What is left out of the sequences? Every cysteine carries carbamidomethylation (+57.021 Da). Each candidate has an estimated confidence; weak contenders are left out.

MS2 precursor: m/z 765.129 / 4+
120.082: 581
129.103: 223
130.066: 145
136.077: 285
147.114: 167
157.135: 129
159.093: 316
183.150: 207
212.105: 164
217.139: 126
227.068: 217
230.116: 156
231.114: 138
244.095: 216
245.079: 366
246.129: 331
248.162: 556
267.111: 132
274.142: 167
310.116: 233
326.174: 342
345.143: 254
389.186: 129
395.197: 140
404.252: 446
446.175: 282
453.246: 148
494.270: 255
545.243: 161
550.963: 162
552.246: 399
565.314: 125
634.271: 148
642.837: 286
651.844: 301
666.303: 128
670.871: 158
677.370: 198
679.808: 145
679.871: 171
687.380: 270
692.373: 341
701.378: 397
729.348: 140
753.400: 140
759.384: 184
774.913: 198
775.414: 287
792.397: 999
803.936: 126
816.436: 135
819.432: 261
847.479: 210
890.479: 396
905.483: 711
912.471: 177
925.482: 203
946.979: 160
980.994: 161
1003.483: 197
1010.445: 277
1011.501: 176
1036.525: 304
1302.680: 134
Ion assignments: 147.114: y1 | 248.162: y2 | 404.252: y4 | 677.370: y6 | 792.397: y7 | 905.483: y8 | 453.246: y8++ | 1036.525: y9 | 310.116: b2 | 212.105: b3++ | 552.246: b4 | 890.479: b7 | 494.270: b8++ | 1302.680: b11 | 651.844: b11++ | 701.378: b12++ | 774.913: b13++ | 946.979: b16++ | 1011.501: b17++ | 129.103: y1-H2O | 759.384: b6-H2O | 642.837: b11-H2O++ | 692.373: b12-H2O++ | 816.436: b14-H2O++ | 227.068: internal DE-H2O | 230.116: internal TQ | 244.095: internal QD | 245.079: internal DE | 326.174: internal PID | 345.143: internal TQD | 446.175: internal DCIG | 120.082: imm(F) | 775.414: b13++ isotope
Proposed sequence: [Carbamyl]-EHLEKPIPIDSVFTQDEMIDCIGVTK 75%
Observed mass: 3056.487 Da

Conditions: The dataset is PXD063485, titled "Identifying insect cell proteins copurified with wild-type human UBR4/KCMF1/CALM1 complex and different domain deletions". Source organism: Trichoplusia ni. The proteins had been digested by trypsin. Spectra were recorded on Orbitrap Exploris 480 using HCD fragmentation.